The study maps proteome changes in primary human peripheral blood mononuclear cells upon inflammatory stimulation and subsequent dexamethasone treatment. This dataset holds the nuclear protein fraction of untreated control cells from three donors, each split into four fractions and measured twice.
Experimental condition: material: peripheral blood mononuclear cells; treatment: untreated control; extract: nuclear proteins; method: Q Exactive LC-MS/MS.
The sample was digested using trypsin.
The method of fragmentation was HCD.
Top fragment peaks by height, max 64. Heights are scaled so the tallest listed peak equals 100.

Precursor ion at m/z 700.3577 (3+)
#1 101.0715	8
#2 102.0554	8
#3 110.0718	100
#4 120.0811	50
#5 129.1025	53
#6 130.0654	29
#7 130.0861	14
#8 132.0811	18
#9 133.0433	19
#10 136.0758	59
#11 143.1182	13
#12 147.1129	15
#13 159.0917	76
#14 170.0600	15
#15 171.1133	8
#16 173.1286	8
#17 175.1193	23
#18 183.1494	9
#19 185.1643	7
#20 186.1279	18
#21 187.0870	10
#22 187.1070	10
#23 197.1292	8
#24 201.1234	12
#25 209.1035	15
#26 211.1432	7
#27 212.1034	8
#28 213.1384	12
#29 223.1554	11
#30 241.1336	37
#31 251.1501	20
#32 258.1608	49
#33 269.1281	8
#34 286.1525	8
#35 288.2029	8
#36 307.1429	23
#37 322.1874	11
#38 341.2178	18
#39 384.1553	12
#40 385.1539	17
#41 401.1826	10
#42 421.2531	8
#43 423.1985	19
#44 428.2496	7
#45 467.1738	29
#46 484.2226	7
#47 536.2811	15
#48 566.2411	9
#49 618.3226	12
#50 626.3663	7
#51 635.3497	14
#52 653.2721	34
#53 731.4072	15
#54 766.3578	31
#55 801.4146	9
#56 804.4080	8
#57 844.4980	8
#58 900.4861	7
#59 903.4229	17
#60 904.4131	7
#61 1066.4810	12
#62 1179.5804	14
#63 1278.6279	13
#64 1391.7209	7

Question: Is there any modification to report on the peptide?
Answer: Affirmative: carbamidomethylation on C15 and carbamidomethylation on C16.

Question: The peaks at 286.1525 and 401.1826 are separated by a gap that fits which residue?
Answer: The interval measures 115.0301 and matches aspartate (D), residue mass 115.0269.

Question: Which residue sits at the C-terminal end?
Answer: K = lysine.

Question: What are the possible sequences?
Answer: WVDVAHLVLYHLSVC[Carbamidomethyl]C[Carbamidomethyl]K
P(correct): 99%

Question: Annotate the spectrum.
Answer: 110.0718: Imm-H, 159.0917: Imm-W, 136.0758: Imm-Y, 129.1025: y1-H2O, 258.1608: a2, 653.2721: y5, 766.3578: y6, 467.1738: y3, 307.1429: y2, 251.1501: HL internal, 423.1985: DVAH internal, 133.0433: Imm-C(cam), 903.4229: y7, 147.1129: y1, 209.1035: AH internal, 130.0861: y1-NH3, 1179.5804: y9, 143.1182: VA-CO internal, 1278.6279: y10, 1066.4810: y8, 201.1234: LS internal, 322.1874: AHL internal, 223.1554: HL-CO internal, 401.1826: b3, 187.1070: SV internal, 566.2411: y4, 173.1286: LS-CO internal, 171.1133: VA internal, 286.1525: b2, 421.2531: VAHL internal, 1391.7209: y11

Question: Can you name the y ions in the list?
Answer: y1, y2, y3, y4, y5, y6, y7, y8, y9, y10 and y11.

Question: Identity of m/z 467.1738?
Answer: Peak m/z 467.1738 -> y3: the last 3 residues (CCK), charge 1+.

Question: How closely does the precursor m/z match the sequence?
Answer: Using the theoretical m/z of 700.3570, one obtains an error of +1.0 ppm.